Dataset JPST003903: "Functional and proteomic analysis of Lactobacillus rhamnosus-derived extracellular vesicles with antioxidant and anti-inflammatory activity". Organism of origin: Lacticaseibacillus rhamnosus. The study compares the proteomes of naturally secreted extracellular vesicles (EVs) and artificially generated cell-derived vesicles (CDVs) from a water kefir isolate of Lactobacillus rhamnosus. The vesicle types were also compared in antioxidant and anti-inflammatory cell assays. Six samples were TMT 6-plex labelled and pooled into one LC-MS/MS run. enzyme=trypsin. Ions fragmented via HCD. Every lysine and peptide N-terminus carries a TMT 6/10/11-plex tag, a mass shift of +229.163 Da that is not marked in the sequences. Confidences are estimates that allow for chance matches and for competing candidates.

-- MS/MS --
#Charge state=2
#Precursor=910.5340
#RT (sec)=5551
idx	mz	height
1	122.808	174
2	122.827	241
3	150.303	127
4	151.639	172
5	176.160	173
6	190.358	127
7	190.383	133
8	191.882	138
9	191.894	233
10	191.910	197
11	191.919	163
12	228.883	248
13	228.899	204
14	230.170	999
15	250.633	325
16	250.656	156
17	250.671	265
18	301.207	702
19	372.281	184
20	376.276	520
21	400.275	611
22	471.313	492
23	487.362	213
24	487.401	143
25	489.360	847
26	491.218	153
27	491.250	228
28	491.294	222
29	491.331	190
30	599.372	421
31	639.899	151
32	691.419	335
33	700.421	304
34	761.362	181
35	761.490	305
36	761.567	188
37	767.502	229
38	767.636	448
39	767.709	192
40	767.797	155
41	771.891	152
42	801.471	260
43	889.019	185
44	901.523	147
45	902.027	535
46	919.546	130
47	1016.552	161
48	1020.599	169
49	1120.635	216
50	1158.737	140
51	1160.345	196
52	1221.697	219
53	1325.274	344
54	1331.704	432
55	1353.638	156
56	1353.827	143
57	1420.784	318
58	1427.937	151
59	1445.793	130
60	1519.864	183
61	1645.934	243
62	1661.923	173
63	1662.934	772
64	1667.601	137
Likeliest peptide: AVAQTTTNLSDLK [0.99]
Precursor error: +4.3 ppm
Explained intensity: 46%
Backbone bonds with an ion: 10 of 12
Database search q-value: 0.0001
Order taken from the database: T7-N8, S10-D11
Marked peaks:
- 230.17: whole tag
- 301.21: b1
- 372.28: a2
- 376.28: y1
- 400.28: b2
- 471.31: b3
- 489.36: y2
- 599.37: b4
- 691.42: y4
- 700.42: b5
- 801.47: b6
- 901.52: parent-H2O 2+
- 902.03: parent-NH3 2+
- 1016.55: b8
- 1120.64: y8
- 1221.70: y9
- 1331.70: b11
- 1420.78: y11
- 1519.86: y12